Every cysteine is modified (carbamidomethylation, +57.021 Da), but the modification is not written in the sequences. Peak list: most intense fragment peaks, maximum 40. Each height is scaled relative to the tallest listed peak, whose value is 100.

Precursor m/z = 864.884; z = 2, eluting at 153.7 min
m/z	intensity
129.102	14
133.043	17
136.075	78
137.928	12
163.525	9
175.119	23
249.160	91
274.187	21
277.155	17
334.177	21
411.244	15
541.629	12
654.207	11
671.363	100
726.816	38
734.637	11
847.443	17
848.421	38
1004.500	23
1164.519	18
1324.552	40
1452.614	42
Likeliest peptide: YIGACCGFEPYHVR
P(correct): 99%
PTMs: only the fixed ones; Backbone bonds with an ion: 9 of 13; Measured neutral mass: 1727.753 Da; Residues whose order the peaks leave open: Y1-I2, G7-E9, P10-Y11
Fragment assignments:
671.363: y5+
249.160: a2+
136.075: immonium Y
1452.614: y12+
1324.552: y10+
726.816: y12++
175.119: y1+
1004.500: y8+
334.177: b3+
274.187: y2+
1164.519: y9+
133.043: immonium C(cam)
277.155: b2+
411.244: y3+

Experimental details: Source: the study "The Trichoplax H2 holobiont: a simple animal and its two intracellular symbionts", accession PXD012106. In terms of species, the sample is from Trichoplax sp. H2. Sample conditions: material: whole animals. The protein sample was treated with trypsin for digestion. Data were collected with HCD fragmentation on Q Exactive.